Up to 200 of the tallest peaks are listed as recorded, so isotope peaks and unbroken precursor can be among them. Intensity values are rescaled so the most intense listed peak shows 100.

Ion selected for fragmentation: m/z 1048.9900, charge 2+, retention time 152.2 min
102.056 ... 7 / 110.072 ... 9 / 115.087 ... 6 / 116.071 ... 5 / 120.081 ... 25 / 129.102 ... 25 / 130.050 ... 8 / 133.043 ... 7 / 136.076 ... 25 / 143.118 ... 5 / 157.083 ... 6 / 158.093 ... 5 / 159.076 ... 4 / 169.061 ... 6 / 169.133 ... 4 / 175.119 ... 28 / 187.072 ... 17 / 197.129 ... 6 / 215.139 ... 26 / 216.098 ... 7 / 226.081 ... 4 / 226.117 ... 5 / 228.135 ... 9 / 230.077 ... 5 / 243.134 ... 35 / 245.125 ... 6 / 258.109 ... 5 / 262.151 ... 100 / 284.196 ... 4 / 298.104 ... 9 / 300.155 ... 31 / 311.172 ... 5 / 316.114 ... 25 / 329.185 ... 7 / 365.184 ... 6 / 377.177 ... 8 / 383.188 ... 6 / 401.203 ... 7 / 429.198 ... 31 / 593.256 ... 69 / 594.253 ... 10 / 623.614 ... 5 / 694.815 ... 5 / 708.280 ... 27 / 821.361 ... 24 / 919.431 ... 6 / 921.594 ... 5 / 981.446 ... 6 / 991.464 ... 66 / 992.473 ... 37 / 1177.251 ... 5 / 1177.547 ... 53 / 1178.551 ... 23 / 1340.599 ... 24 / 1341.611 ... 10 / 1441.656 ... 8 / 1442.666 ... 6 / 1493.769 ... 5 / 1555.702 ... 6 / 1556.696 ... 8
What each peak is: 262.151 -> y2, 593.256 -> y5, 991.464 -> y9, 1177.547 -> y10, 992.473 -> y9 M+1, 243.134 -> b2, 429.198 -> b4, 300.155 -> b3, 175.119 -> y1, 708.280 -> y6, 215.139 -> a2, 316.114 -> int(EGE), 136.076 -> Y immonium, 1340.599 -> y11, 821.361 -> y7, 1178.551 -> y10 M+1, 187.072 -> int(EG), 594.253 -> y5 M+1, 1341.611 -> y11 M+1, 228.135 -> int(IN), 298.104 -> int(EGE-H2O), 1441.656 -> y12, 377.177 -> y3, 1556.696 -> y13 M+1, 216.098 -> int(NT), 102.056 -> E immonium, 401.203 -> a4, 1555.702 -> y13, 245.125 -> y2-NH3, 169.061 -> int(EG-H2O), 1442.666 -> y12 M+1, 158.093 -> y1-NH3, 159.076 -> int(EG-CO), 284.196 -> int(GLL)
Top candidate: LEGEINTYWGLLDSEDSR
Conf.: confident
Other candidates: none found
Theoretical neutral mass: 2095.9698 Da
Precursor error: -2.1 ppm
Share of listed intensity explained: 80%
From protein: Keratin, type I cytoskeletal 40 (KRT40, Q6A162)
Position in protein: 382-399
Measured neutral mass: 2095.965 Da

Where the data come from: Sample source (organism): Homo sapiens. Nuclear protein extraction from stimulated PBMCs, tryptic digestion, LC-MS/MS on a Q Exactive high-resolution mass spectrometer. Sample conditions: material: peripheral blood mononuclear cells; treatment: inflammatory stimulation; extract: nuclear proteins; method: Q Exactive LC-MS/MS. Digestion enzyme: trypsin. Peptides were fragmented with HCD.